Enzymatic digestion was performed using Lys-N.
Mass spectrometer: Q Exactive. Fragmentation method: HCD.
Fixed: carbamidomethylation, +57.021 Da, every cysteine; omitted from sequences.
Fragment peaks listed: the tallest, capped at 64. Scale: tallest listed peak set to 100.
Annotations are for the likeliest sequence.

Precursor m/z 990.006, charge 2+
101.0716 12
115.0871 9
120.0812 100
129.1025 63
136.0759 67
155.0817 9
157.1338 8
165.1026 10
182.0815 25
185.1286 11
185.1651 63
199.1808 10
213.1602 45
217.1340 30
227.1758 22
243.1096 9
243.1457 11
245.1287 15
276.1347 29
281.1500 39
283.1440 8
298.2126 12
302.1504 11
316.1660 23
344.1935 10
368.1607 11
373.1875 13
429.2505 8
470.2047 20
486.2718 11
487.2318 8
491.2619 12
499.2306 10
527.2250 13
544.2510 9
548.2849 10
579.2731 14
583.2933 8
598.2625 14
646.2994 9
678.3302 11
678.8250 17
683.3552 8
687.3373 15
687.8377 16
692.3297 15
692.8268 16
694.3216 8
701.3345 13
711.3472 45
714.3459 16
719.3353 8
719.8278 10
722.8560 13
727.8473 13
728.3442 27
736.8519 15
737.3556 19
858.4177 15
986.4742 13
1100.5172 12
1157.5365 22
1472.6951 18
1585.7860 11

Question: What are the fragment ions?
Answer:
* 182.0815 = y1 +Y
* 281.1500 = y2 +V
* 243.1457 = b2 +KN
* 344.1935 = b3 +T
* 491.2619 = b4 +F
* 548.2849 = b5 +G
* 711.3472 = b6 +Y
* 858.4177 = b7 +F
* 986.4742 = b8 +Q
* 1100.5172 = b9 +N
* 1157.5365 = b10 +G
* 579.2731 = b10++
* 701.3345 = b12++ +PF
* 1472.6951 = b13 +A
* 736.8519 = b13++
* 1585.7860 = b14 +I
* 694.3216 = b6-NH3
* 692.3297 = b12-H2O++
* 692.8268 = b12-NH3++
* 727.8473 = b13-H2O++
* 728.3442 = b13-NH3++
* 683.3552 = a6
* 155.0817 = GP internal
* 157.1338 = AI-CO internal
* 185.1286 = AI internal
* 185.1651 = LV-CO internal
* 199.1808 = IL-CO internal
* 213.1602 = LV internal
* 217.1340 = PF-CO internal
* 227.1758 = IL internal
* 243.1096 = QN internal
* 245.1287 = PF internal
* 276.1347 = FQ internal
* 298.2126 = AIL internal
* 302.1504 = GPF internal
* 316.1660 = PFA internal
* 368.1607 = FGY internal
* 373.1875 = GPFA internal
* 429.2505 = PFAI internal
* 101.0716 = imm(Q)
* 120.0812 = imm(F)
* 136.0759 = imm(Y)
* 737.3556 = b13++ isotope

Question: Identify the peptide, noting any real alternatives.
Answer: KNTFGYFQNGPFAILVY, probability 99%

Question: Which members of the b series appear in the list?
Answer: b2, b3, b4, b5, b6, b7, b8, b9, b10, b12, b13 and b14.

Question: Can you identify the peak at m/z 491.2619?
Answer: For m/z 491.2619, the assignment is b4: the first 4 residues (KNTF), charge 1+.